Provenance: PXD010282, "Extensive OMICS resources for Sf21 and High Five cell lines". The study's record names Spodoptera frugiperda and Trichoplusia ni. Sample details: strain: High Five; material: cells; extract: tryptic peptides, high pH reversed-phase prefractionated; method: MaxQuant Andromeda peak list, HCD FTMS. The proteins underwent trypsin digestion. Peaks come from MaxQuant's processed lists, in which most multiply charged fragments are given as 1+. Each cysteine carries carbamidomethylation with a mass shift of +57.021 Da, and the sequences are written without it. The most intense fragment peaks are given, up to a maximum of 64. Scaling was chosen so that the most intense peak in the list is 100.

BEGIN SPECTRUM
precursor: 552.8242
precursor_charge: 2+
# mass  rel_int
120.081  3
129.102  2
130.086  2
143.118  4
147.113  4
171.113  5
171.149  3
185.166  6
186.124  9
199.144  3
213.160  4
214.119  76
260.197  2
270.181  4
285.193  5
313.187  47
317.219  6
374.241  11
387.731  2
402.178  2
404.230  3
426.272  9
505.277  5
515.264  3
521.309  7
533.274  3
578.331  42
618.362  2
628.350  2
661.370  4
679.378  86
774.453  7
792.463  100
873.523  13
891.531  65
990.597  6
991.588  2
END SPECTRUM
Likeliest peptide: (carb)-AVVLTGFGGLK
ID confidence: 0.85
Formula: C51H85N13O14 | Calculated monoisotopic mass: 1103.6339 Da | Mass error: -0.0 ppm | Bonds covered: 10 of 10 | Precursor neutral mass: 1103.634 Da | Order not fixed by the main ion series: none
Peak labels: immonium F at 120.081 | y1-H2O+ at 129.102 | y1-NH3+ at 130.086 | internal GL-CO at 143.118 | y1+ at 147.113 | internal GL at 171.113 | internal VV-CO at 171.149 | internal VL-CO at 185.166 | a2+ at 186.124 | internal VV at 199.144 | internal VL at 213.160 | b2+ at 214.119 | y2+ at 260.197 | a3+ at 285.193 | b3+ at 313.187 | y3+ at 317.219 | y4+ at 374.241 | y8-H2O++ at 387.731 | b4+ at 426.272 | y5+ at 521.309 | y6+ at 578.331 | y7-H2O+ at 661.370 | y7+ at 679.378 | y8-H2O+ at 774.453 | y8+ at 792.463 | y9-H2O+ at 873.523 | y9+ at 891.531 | y10+ at 990.597